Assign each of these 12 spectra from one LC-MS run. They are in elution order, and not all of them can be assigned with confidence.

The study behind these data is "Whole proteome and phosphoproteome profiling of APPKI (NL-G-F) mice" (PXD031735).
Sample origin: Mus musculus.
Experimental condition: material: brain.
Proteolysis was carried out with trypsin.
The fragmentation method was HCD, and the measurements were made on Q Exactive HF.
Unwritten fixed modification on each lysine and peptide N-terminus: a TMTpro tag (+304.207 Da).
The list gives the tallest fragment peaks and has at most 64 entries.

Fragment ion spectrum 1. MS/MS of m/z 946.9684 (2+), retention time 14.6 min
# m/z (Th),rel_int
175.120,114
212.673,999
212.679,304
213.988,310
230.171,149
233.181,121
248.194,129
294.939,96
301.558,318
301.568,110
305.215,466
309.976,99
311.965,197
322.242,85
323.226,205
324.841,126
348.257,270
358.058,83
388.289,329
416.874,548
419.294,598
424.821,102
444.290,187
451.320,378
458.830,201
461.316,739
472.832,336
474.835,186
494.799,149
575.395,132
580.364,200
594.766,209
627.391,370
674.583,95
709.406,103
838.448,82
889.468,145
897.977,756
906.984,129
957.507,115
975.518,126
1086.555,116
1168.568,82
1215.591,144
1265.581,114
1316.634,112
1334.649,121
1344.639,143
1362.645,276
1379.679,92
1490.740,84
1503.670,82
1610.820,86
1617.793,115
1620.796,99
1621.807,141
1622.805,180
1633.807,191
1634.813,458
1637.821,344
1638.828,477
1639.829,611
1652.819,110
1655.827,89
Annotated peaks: 451.320 (y1); 580.364 (y2); 709.406 (y3); 838.448 (y4); 1168.568 (y8); 461.316 (b1); 1334.649 (y10-H3PO4); 627.391 (b3-H3PO4); 957.507 (b7-H3PO4); 1086.555 (b8-H3PO4); 1215.591 (b9-H3PO4); 1344.639 (b10-H3PO4); 897.977 (precursor-H3PO4++); 305.215 (whole tag)
Assignment: RPS(+79.97)SGGEEEEK
Chance of being right: 0.98

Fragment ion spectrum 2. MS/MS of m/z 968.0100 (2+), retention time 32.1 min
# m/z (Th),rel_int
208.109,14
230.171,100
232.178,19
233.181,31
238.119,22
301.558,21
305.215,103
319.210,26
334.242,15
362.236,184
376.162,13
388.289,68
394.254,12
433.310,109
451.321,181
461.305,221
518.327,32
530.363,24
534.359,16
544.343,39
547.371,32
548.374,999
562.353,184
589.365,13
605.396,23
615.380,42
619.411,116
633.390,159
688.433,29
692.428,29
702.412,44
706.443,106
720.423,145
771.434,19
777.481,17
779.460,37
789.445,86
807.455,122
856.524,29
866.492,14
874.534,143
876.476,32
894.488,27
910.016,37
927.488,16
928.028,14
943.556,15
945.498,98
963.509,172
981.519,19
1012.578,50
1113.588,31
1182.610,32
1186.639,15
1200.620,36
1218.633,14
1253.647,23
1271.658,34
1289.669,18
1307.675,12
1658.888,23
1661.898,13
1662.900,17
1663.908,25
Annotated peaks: 451.321 (y1); 548.374 (y2); 619.411 (y3); 706.443 (y4); 777.481 (y5); 874.534 (y6); 362.236 (b1); 461.305 (b2); 562.353 (b3); 633.390 (b4); 720.423 (b5); 807.455 (b6); 894.488 (b7); 530.363 (y2-H2O); 688.433 (y4-H2O); 856.524 (y6-H2O); 943.556 (y7-H3PO4); 544.343 (b3-H2O); 615.380 (b4-H2O); 702.412 (b5-H2O); 789.445 (b6-H2O); 876.476 (b7-H2O); 963.509 (b8-H3PO4); 1218.633 (b11-H3PO4); 1289.669 (b12-H3PO4); 334.242 (a1); 433.310 (a2); 534.359 (a3); 605.396 (a4); 692.428 (a5); 779.460 (a6); 866.492 (a7); 305.215 (whole tag)
Assignment: GVTASSSS(+79.97)PASAPK
Chance of being right: 0.99

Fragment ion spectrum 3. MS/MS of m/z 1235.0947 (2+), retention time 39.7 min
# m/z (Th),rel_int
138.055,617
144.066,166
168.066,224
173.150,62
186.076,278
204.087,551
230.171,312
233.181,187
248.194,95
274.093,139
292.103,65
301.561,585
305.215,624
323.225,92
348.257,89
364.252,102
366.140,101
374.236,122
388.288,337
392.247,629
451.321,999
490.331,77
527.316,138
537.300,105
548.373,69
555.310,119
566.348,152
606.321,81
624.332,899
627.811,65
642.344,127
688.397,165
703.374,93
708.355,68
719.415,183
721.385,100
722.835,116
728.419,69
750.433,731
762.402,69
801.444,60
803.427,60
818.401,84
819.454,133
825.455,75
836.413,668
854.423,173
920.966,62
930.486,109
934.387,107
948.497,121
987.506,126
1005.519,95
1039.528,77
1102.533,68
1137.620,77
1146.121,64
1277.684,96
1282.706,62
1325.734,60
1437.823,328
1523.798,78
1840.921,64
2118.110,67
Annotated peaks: 451.321 (y1); 566.348 (y2); 750.433 (y4); 392.247 (b1); 555.310 (b2); 934.387 (b5); 819.454 (y5-H3PO4); 948.497 (y6-H3PO4); 1437.823 (y8-H3PO4); 719.415 (y8-H3PO4++); 825.455 (y10-H3PO4++); 537.300 (b2-H2O); 624.332 (b3-H3PO4); 721.385 (b4-H3PO4); 836.413 (b5-H3PO4); 1325.734 (b7-H3PO4); 364.252 (a1); 527.316 (a2); 490.331 (GK internal); 305.215 (whole tag)
Assignment: SYS(+79.97)PDGKES(+79.97)PSDK
Chance of being right: 0.99

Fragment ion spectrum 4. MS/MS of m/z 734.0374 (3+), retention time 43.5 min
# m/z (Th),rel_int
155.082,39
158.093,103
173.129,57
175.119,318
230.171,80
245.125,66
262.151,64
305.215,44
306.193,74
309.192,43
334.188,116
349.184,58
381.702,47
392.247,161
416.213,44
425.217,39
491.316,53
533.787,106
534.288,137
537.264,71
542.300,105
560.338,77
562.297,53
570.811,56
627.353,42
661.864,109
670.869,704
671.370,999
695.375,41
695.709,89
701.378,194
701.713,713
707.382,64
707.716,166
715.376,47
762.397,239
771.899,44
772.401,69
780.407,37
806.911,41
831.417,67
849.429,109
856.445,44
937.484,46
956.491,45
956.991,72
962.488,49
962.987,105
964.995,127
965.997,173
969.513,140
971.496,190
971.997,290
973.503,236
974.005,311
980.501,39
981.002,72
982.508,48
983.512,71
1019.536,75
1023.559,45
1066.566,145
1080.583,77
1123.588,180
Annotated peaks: 175.119 (y1); 262.151 (y2); 349.184 (y3); 537.264 (y5); 542.300 (y10++); 570.811 (y11++); 627.353 (y12++); 670.869 (y13++); 771.899 (y15++); 392.247 (b1); 491.316 (b2); 158.093 (y1-NH3); 245.125 (y2-NH3); 715.376 (y7-H2O); 969.513 (y9-NH3); 1066.566 (y10-NH3); 533.787 (y10-NH3++); 1123.588 (y11-NH3); 562.297 (y11-NH3++); 661.864 (y13-H2O++); 560.338 (b3-H3PO4); 762.397 (b5-H3PO4); 849.429 (b6-H3PO4); 1019.536 (b8-H3PO4); 701.378 (precursor-H3PO4+++); 305.215 (whole tag); 534.288 (y10-NH3++ isotope); 671.370 (y13++ isotope); 772.401 (y15++ isotope)
Assignment: SVS(+79.97)SDSLGPPRPVSTSSR
Chance of being right: 0.95

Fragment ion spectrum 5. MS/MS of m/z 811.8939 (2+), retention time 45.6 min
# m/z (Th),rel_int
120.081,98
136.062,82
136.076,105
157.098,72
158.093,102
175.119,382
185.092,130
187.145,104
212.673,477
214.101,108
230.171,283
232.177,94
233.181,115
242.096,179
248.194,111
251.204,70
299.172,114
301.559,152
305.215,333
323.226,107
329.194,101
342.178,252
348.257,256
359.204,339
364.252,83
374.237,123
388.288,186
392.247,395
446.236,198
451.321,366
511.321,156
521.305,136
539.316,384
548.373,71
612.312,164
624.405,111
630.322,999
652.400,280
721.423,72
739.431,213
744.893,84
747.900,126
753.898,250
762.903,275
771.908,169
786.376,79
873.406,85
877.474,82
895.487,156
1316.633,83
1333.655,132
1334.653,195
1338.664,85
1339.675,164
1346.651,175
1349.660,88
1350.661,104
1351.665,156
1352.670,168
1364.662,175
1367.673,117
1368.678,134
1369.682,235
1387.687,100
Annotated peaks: 175.119 (y1); 359.204 (y3); 446.236 (y4); 630.322 (y6); 392.247 (b1); 539.316 (b2); 652.400 (b3); 739.431 (b4); 158.093 (y1-NH3); 342.178 (y3-NH3); 612.312 (y6-H2O); 786.376 (y8-H3PO4); 873.406 (y9-H3PO4); 521.305 (b2-H2O); 721.423 (b4-H2O); 895.487 (b6-H3PO4); 364.252 (a1); 511.321 (a2); 624.405 (a3); 762.903 (precursor-H3PO4++); 157.098 (PS-CO internal); 185.092 (PS internal); 120.081 (immonium F); 305.215 (whole tag)
Assignment: SFISSS(+79.97)PSSPSR
Chance of being right: 0.90
Lower-ranked matches: SFISS(+79.97)SPSSPSR [0.10]
The fragments leave the site open.

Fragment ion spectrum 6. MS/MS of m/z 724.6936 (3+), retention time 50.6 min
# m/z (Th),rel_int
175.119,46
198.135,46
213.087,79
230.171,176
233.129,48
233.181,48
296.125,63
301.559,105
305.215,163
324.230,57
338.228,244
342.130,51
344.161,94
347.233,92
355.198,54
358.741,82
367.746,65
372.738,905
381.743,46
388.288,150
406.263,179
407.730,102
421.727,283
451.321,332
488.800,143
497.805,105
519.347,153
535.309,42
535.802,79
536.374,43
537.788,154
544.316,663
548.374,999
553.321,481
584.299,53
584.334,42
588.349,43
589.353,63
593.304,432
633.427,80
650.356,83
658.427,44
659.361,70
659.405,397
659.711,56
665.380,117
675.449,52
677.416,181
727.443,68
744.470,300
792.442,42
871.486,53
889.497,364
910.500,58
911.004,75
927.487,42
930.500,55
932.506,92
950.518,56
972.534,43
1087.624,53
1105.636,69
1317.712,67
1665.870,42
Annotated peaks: 451.321 (y1); 548.374 (y2); 677.416 (y3); 792.442 (y4); 889.497 (y5); 406.263 (b1); 519.347 (b2); 675.449 (b3); 338.228 (b3++); 421.727 (b4++); 659.405 (y3-H2O); 871.486 (y5-H2O); 972.534 (y6-H3PO4); 658.427 (b3-NH3); 744.470 (b4-H3PO4); 372.738 (b4-H3PO4++); 593.304 (b7-H3PO4++); 213.087 (PD internal); 342.130 (PDE internal); 305.215 (whole tag)
Assignment: TIRS(+79.97)PYT(+79.97)PDEPK
Chance of being right: 0.95

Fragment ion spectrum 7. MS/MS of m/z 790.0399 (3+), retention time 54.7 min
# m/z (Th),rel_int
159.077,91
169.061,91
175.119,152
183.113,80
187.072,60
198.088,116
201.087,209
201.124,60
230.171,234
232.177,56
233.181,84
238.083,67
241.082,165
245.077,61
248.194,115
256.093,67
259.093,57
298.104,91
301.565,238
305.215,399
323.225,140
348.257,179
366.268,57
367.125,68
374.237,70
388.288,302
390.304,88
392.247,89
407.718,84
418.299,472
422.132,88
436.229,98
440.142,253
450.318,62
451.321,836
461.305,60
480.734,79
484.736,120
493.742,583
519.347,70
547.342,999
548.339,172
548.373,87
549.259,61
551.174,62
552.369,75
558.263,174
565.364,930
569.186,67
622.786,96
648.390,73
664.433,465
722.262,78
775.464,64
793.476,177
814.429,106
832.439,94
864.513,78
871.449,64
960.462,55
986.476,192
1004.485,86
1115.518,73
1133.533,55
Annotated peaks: 451.321 (y1); 565.364 (y2); 664.433 (y3); 793.476 (y4); 864.513 (y5); 418.299 (b1); 547.342 (b2); 648.390 (b3); 548.339 (y2-NH3); 775.464 (y4-H2O); 832.439 (b5-H3PO4); 1004.485 (b7-H3PO4); 1133.533 (b8-H3PO4); 390.304 (a1); 519.347 (a2); 159.077 (SA internal); 169.061 (EG-H2O internal); 187.072 (EG internal); 201.087 (AE internal); 241.082 (EE-H2O internal); 245.077 (DE internal); 259.093 (EE internal); 305.215 (whole tag)
Assignment: LETS(+79.97)DGDEEGSAEVNK
Chance of being right: 0.98

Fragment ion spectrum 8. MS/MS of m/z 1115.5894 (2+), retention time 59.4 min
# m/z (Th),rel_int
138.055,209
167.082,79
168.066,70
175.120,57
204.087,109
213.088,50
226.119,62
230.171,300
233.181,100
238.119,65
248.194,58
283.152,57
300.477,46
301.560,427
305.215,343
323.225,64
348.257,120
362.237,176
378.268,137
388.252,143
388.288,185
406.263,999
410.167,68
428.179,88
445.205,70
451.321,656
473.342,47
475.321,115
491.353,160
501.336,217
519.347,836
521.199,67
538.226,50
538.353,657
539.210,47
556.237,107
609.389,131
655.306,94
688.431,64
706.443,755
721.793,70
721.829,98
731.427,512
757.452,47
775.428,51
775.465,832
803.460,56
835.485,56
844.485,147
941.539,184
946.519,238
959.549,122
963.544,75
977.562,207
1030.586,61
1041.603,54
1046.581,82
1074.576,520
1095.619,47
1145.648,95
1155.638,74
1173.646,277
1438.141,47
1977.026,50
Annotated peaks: 451.321 (y1); 538.353 (y2); 609.389 (y3); 706.443 (y4); 406.263 (b1); 519.347 (b2); 731.427 (b4); 946.519 (b6); 1074.576 (b7); 1173.646 (b8); 688.431 (y4-H2O); 775.465 (y5-H3PO4); 959.549 (y7-H3PO4); 501.336 (b2-H2O); 1155.638 (b8-H2O); 378.268 (a1); 491.353 (a2); 1046.581 (a7); 1145.648 (a8); 213.088 (PD internal); 428.179 (PDSQ internal); 556.237 (PDSQQ internal); 655.306 (PDSQQV internal); 305.215 (whole tag)
Assignment: TLPDSQQVPSS(+79.97)PASK
Chance of being right: 0.95
Lower-ranked matches: TLPDSQQVPS(+79.97)SPASK [0.05]
The fragments leave the site open.

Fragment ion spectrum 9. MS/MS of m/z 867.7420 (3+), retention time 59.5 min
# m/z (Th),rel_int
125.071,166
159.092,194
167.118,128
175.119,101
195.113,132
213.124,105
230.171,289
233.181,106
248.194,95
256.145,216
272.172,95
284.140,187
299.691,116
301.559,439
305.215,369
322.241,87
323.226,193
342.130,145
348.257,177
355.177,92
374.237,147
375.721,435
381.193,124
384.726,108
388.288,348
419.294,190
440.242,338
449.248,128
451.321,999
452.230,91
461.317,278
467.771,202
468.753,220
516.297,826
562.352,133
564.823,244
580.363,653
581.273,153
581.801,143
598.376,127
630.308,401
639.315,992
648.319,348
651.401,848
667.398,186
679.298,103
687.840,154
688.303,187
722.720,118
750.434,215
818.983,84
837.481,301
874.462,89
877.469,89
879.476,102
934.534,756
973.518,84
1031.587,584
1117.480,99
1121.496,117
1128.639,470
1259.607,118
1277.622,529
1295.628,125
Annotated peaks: 451.321 (y1); 580.363 (y2); 651.401 (y3); 837.481 (y4); 934.534 (y5); 467.771 (y5++); 1031.587 (y6); 516.297 (y6++); 1128.639 (y7); 564.823 (y7++); 461.317 (b1); 598.376 (b2); 299.691 (b2++); 562.352 (y2-H2O); 667.398 (b3-H3PO4); 688.303 (b9-H3PO4++); 167.118 (PP-CO internal); 195.113 (PP internal); 256.145 (PW-CO internal); 284.140 (PW internal); 342.130 (PED internal); 355.177 (PWA internal); 381.193 (PPW internal); 452.230 (PPWA internal); 581.273 (PPWAE internal); 159.092 (immonium W); 305.215 (whole tag)
Assignment: RHS(+79.97)T(+79.97)EGPEDPPPWAEK
Chance of being right: 0.99

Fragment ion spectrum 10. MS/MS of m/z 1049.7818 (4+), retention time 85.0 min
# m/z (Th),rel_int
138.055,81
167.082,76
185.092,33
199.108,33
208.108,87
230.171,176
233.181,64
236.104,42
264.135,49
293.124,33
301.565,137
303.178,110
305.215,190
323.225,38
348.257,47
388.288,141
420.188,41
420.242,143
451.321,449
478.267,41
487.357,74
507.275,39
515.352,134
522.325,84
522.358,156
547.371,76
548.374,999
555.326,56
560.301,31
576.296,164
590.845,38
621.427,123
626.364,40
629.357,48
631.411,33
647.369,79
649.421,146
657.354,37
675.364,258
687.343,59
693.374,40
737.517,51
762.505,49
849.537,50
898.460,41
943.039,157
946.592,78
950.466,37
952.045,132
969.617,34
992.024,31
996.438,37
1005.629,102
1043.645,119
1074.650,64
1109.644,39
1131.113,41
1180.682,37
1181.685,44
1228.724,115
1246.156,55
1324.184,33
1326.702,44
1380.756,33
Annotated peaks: 451.321 (y1); 548.374 (y2); 649.421 (y3); 762.505 (y4); 849.537 (y5); 946.592 (y6); 1043.645 (y7); 522.325 (y7++); 737.517 (b1); 1109.644 (b4); 555.326 (b4++); 1180.682 (b5); 590.845 (b5++); 626.364 (b6++); 1380.756 (b7); 1131.113 (b12++); 1246.156 (b14++); 631.411 (y3-H2O); 1324.184 (b16-H3PO4++); 305.215 (whole tag); 1181.685 (b5 isotope)
Assignment: KNEEAAEEGFKDTESS(+79.97)PGSS(+79.97)PPSLTPK
Chance of being right: 0.55
Lower-ranked matches: KNEEAAEEGFKDTES(+79.97)SPGSS(+79.97)PPSLTPK [0.15]; KNEEAAEEGFKDTESS(+79.97)PGS(+79.97)SPPSLTPK [0.10]; KNEEAAEEGFKDTESSPGS(+79.97)S(+79.97)PPSLTPK [0.05]
The fragments leave the site open.

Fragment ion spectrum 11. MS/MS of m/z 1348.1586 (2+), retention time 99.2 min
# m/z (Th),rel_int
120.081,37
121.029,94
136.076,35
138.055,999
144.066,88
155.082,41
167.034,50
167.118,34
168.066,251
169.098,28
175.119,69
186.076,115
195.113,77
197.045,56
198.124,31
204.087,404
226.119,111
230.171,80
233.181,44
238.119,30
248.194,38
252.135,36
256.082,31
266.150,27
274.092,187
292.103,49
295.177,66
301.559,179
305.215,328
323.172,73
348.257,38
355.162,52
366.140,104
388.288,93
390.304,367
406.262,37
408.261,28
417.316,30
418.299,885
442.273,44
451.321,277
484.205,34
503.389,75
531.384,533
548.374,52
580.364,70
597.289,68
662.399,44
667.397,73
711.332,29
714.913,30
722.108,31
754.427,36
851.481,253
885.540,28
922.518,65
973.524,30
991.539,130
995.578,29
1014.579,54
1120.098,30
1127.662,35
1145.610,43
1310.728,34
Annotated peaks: 451.321 (y1); 580.364 (y2); 667.397 (y3); 754.427 (y4); 851.481 (y5); 922.518 (y6); 418.299 (b1); 531.384 (b2); 885.540 (b5); 1014.579 (b6); 1127.662 (b7); 991.539 (y7-H3PO4); 1310.728 (b9-H3PO4); 390.304 (a1); 503.389 (a2); 355.162 (PQE internal); 484.205 (PQEE internal); 597.289 (PQEEL internal); 711.332 (PQEELN internal); 305.215 (whole tag)
Assignment: IIPQEELNS(+79.97)PTS(+79.97)APSSEK
Chance of being right: 0.90
Lower-ranked matches: IIPQEELNS(+79.97)PT(+79.97)SAPSSEK [0.05]; IIPQEELNSPT(+79.97)S(+79.97)APSSEK [0.05]
The fragments leave the site open.

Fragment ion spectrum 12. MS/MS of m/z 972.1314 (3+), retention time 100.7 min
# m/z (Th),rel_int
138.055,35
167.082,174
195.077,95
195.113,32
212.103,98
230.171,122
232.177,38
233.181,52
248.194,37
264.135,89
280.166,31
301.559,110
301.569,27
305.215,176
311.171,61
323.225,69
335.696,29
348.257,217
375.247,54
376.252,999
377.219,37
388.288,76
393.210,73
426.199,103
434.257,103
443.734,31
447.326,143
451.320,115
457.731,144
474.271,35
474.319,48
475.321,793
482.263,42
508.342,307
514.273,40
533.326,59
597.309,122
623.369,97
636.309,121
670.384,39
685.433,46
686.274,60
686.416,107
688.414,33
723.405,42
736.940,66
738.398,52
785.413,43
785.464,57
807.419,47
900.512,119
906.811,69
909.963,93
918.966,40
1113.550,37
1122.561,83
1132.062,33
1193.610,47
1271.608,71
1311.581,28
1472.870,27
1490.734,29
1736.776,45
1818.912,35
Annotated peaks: 451.320 (y1); 508.342 (y2); 623.369 (y3); 738.398 (y4); 376.252 (b1); 475.321 (b2); 686.416 (b4); 900.512 (b6); 807.419 (y5-H3PO4); 482.263 (y6-H3PO4++); 1193.610 (y8-H3PO4); 597.309 (y8-H3PO4++); 348.257 (a1); 447.326 (a2); 212.103 (PN internal); 311.171 (VPN internal); 426.199 (PNVD internal); 305.215 (whole tag)
Assignment: AVPNVDAGS(+79.97)IISDTERS(+79.97)DDGK
Chance of being right: 0.60
Lower-ranked matches: AVPNVDAGSIIS(+79.97)DTERS(+79.97)DDGK [0.35]
The fragments leave the site open.